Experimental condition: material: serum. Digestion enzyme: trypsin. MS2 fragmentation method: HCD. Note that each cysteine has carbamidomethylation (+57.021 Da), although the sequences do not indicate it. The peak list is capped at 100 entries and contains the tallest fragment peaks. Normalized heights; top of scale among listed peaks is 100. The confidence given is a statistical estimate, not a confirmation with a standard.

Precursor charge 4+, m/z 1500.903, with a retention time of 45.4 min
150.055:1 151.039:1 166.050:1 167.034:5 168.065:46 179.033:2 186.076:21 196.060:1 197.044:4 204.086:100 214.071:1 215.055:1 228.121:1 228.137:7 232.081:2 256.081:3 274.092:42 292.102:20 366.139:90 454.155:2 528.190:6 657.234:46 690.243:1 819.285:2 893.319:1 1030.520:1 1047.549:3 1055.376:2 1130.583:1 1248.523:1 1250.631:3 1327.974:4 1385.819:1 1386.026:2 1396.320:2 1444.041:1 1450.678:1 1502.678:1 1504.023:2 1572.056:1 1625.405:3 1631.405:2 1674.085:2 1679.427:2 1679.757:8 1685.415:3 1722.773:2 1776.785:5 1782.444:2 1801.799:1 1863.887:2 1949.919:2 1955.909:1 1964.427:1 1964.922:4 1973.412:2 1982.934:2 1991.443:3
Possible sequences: not identified
Precursor neutral mass: 5999.583 Da